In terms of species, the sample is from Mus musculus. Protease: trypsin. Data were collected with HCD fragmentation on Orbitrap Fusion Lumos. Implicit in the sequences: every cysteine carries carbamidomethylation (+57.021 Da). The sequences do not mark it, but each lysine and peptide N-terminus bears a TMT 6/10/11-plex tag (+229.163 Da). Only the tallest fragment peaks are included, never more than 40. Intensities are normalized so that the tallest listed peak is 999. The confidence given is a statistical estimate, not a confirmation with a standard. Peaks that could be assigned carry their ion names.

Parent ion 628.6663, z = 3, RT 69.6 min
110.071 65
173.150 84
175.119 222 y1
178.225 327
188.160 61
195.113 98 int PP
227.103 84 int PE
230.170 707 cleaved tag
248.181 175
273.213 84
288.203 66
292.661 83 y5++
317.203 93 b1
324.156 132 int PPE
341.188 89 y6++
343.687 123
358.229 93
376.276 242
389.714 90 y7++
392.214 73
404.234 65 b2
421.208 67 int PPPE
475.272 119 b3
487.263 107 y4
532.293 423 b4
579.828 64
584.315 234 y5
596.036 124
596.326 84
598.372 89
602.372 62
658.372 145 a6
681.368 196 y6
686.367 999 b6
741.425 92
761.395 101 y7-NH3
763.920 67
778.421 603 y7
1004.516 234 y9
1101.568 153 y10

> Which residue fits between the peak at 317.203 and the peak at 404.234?
The gap amounts to 87.031; the matching residue is serine (S) at residue mass 87.032.

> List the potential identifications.
1. SSAGPGPPPEPPPPSQR - 0.99

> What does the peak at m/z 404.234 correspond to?
The signal at m/z 404.234 is annotated b2: the first 2 residues (SS), charge 1+.

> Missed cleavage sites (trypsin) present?
None present.

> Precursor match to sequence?
The m/z calculates to 628.6653, so the error is +1.6 ppm.